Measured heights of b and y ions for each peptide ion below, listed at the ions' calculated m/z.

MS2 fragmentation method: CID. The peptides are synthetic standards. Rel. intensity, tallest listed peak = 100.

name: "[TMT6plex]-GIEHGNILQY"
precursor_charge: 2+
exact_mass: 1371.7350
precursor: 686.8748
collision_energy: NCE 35
peak_list:
- [310.1397, 4, "y2"]
- [419.2245, 14, "b6 2+"]
- [423.2238, 2, "y3"]
- [475.7665, 33, "b7 2+"]
- [529.3184, 3, "b3"]
- [532.3085, 18, "b8 2+"]
- [596.3378, 100, "b9 2+"]
- [666.3773, 5, "b4"]
- [723.3987, 1, "b5"]
- [837.4417, 3, "b6"]
- [844.4312, 2, "y7"]
- [950.5257, 12, "b7"]
- [1063.6097, 18, "b8"]

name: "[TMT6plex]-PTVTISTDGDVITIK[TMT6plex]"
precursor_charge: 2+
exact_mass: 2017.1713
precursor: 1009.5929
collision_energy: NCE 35
peak_list:
- [376.2757, 47, "y1"]
- [428.2707, 22, "b2"]
- [487.8078, 2, "y7 2+"]
- [489.3598, 26, "y2"]
- [527.3391, 39, "b3"]
- [545.3213, 1, "y8 2+"]
- [590.4075, 54, "y3"]
- [628.3867, 55, "b4"]
- [695.9032, 3, "y11 2+"]
- [703.4915, 27, "y4"]
- [741.4708, 53, "b5"]
- [746.4270, 4, "y12 2+"]
- [802.5599, 70, "y5"]
- [828.5028, 27, "b6"]
- [846.4850, 7, "y14 2+"]
- [917.5869, 9, "y6"]
- [929.5505, 8, "b7"]
- [974.6083, 99, "y7"]
- [1044.5775, 100, "b8"]
- [1089.6353, 17, "y8"]
- [1101.5989, 7, "b9"]
- [1190.6830, 19, "y9"]
- [1216.6259, 70, "b10"]
- [1277.7150, 77, "y10"]
- [1315.6943, 30, "b11"]
- [1390.7991, 19, "y11"]
- [1428.7783, 32, "b12"]
- [1491.8468, 36, "y12"]
- [1529.8260, 10, "b13"]
- [1590.9152, 7, "y13"]
- [1642.9100, 8, "b14"]
- [1691.9629, 3, "y14"]

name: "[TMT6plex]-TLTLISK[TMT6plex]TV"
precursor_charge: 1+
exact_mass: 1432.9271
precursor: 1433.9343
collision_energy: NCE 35
peak_list:
- [444.3019, 9, "b2"]
- [545.3496, 22, "b3"]
- [576.3918, 6, "y3"]
- [658.4337, 45, "b4"]
- [663.4238, 34, "y4"]
- [771.5178, 61, "b5"]
- [776.5079, 15, "y5"]
- [858.5498, 23, "b6"]
- [889.5920, 16, "y6"]
- [990.6396, 14, "y7"]
- [1103.7238, 15, "y8"]
- [1215.8077, 100, "b7"]
- [1316.8553, 94, "b8"]

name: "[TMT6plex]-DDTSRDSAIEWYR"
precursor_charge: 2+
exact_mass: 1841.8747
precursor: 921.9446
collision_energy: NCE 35
peak_list:
- [338.1823, 1, "y2"]
- [345.1971, 9, "b1"]
- [460.2241, 18, "b2"]
- [503.7356, 1, "b7 2+"]
- [524.2616, 26, "y3"]
- [561.2718, 2, "b3"]
- [595.7961, 2, "b9 2+"]
- [641.8124, 2, "y10 2+"]
- [648.3038, 2, "b4"]
- [653.3042, 4, "y4"]
- [660.3174, 6, "b10 2+"]
- [692.3362, 59, "y11 2+"]
- [749.8497, 100, "y12 2+"]
- [753.3571, 7, "b11 2+"]
- [766.3882, 3, "y5"]
- [804.4049, 8, "b5"]
- [834.8888, 15, "b12 2+"]
- [837.4254, 4, "y6"]
- [924.4574, 6, "y7"]
- [1006.4639, 2, "b7"]
- [1039.4844, 11, "y8"]
- [1077.5010, 1, "b8"]
- [1190.5851, 3, "b9"]
- [1282.6174, 1, "y10"]
- [1319.6277, 13, "b10"]
- [1383.6652, 6, "y11"]
- [1498.6921, 4, "y12"]
- [1505.7069, 1, "b11"]
- [1668.7703, 8, "b12"]

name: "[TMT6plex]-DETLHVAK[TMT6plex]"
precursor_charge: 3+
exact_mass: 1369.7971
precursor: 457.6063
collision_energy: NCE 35
peak_list:
- [342.2237, 16, "y4 2+"]
- [345.1971, 4, "b1"]
- [376.2757, 13, "y1"]
- [398.7657, 1, "y5 2+"]
- [413.2188, 100, "b5 2+"]
- [447.3128, 61, "y2"]
- [449.2896, 8, "y6 2+"]
- [462.7531, 5, "b6 2+"]
- [474.2397, 3, "b2"]
- [498.2716, 4, "b7 2+"]
- [513.8109, 2, "y7 2+"]
- [546.3813, 37, "y3"]
- [575.2874, 4, "b3"]
- [683.4402, 1, "y4"]
- [688.3715, 42, "b4"]
- [825.4304, 3, "b5"]

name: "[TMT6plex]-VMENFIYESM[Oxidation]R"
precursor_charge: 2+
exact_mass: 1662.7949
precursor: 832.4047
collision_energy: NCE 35
peak_list:
- [329.2386, 42, "b1"]
- [409.1864, 31, "y3"]
- [460.2791, 22, "b2"]
- [538.2290, 6, "y4"]
- [589.3217, 54, "b3"]
- [602.7688, 4, "y9 2+"]
- [668.2890, 1, "y10 2+"]
- [701.2923, 23, "y5"]
- [703.3646, 29, "b4"]
- [814.3763, 44, "y6"]
- [850.4330, 29, "b5"]
- [961.4448, 10, "y7"]
- [963.5171, 65, "b6"]
- [1075.4877, 41, "y8"]
- [1126.5804, 39, "b7"]
- [1204.5303, 16, "y9"]
- [1255.6230, 100, "b8"]
- [1335.5708, 50, "y10"]
- [1342.6550, 12, "b9"]
- [1489.6904, 25, "b10"]

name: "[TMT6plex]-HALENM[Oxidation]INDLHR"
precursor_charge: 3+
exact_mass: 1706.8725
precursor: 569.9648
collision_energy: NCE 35
peak_list:
- [175.1190, 8, "y1"]
- [276.1788, 4, "b3 2+"]
- [312.1779, 12, "y2"]
- [327.6695, 4, "y5 2+"]
- [340.7001, 8, "b4 2+"]
- [367.2291, 8, "b1"]
- [384.2116, 12, "y6 2+"]
- [397.7216, 62, "b5 2+"]
- [425.2619, 25, "y3"]
- [438.2662, 21, "b2"]
- [457.7293, 12, "y7 2+"]
- [471.2393, 100, "b6 2+"]
- [514.7507, 38, "y8 2+"]
- [527.7812, 25, "b7 2+"]
- [540.2889, 25, "y4"]
- [551.3503, 33, "b3"]
- [584.8027, 17, "b8 2+"]
- [642.3162, 46, "b9 2+"]
- [654.3318, 88, "y5"]
- [680.3929, 33, "b4"]
- [698.8583, 4, "b10 2+"]
- [767.4158, 83, "y6"]
- [794.4358, 12, "b5"]
- [914.4512, 4, "y7"]
- [941.4712, 4, "b6"]

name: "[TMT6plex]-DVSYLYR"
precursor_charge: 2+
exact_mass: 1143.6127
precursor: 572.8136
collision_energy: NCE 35
peak_list:
- [175.1190, 18, "y1"]
- [338.1823, 5, "y2"]
- [345.1971, 37, "b1"]
- [444.2656, 13, "b2"]
- [451.2664, 4, "y3"]
- [531.2976, 13, "b3"]
- [614.3297, 6, "y4"]
- [694.3609, 44, "b4"]
- [701.3617, 16, "y5"]
- [800.4301, 40, "y6"]
- [807.4450, 100, "b5"]
- [970.5083, 44, "b6"]

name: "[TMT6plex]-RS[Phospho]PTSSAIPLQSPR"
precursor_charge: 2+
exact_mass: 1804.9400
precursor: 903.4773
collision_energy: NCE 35
peak_list:
- [272.1717, 3, "y2"]
- [359.2037, 4, "y3"]
- [386.2713, 8, "b1"]
- [441.2638, 1, "y8 2+"]
- [487.2623, 14, "y4"]
- [528.2958, 3, "y10 2+"]
- [553.2697, 2, "b2"]
- [555.2813, 2, "b8 2+"]
- [578.8196, 1, "y11 2+"]
- [600.3464, 15, "y5"]
- [627.3461, 2, "y12 2+"]
- [650.3224, 2, "b3"]
- [660.3497, 16, "b10 2+"]
- [697.3992, 57, "y6"]
- [710.8452, 4, "y13 2+"]
- [724.3790, 3, "b11 2+"]
- [751.3701, 4, "b4"]
- [767.8950, 9, "b12 2+"]
- [810.4832, 25, "y7"]
- [816.4214, 13, "b13 2+"]
- [838.4022, 15, "b5"]
- [881.5203, 100, "y8"]
- [925.4342, 1, "b6"]
- [968.5524, 13, "y9"]
- [996.4713, 5, "b7"]
- [1055.5844, 15, "y10"]
- [1109.5553, 31, "b8"]
- [1156.6321, 2, "y11"]
- [1206.6082, 3, "b9"]
- [1253.6848, 21, "y12"]
- [1319.6921, 4, "b10"]
- [1420.6832, 3, "y13"]
- [1447.7507, 4, "b11"]
- [1534.7828, 3, "b12"]
- [1631.8356, 5, "b13"]